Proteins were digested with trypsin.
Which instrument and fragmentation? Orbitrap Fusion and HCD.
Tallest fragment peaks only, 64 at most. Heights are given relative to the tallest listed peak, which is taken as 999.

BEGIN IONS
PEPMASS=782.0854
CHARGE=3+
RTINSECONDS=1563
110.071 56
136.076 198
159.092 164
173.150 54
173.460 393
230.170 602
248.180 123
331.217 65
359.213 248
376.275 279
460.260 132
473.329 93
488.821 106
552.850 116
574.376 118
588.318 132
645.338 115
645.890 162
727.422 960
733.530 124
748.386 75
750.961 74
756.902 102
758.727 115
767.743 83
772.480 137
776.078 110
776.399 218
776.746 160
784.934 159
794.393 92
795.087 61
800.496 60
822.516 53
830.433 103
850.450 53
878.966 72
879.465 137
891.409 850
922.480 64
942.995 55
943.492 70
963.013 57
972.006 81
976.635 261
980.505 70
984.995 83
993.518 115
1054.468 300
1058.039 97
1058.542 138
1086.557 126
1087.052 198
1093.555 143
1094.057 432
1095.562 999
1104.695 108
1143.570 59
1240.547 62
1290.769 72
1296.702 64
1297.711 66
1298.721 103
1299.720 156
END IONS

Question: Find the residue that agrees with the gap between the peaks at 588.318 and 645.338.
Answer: The interval measures 57.020 and matches glycine (G), residue mass 57.021.

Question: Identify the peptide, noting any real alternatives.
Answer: [+229.1629]-ETQGMN[+0.9840]YWQGWK[+229.1629]K[+229.1629]
Match probability: 0.99
Alternatives: nothing close

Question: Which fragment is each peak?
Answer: 376.275 y1; 733.530 y2; 976.635 y4; 488.821 y4++; 1104.695 y5; 552.850 y5++; 1290.769 y6; 645.890 y6++; 727.422 y7++; 784.934 y8++; 850.450 y9++; 878.966 y10++; 942.995 y11++; 993.518 y12++; 359.213 b1; 460.260 b2; 588.318 b3; 645.338 b4; 891.409 b6; 1054.468 b7; 1240.547 b8; 984.995 b12++; 331.217 a1; 776.078 precursor-H2O+++; 136.076 immonium Y; 159.092 immonium W; 230.170 intact tag; 879.465 y10++ isotope; 943.492 y11++ isotope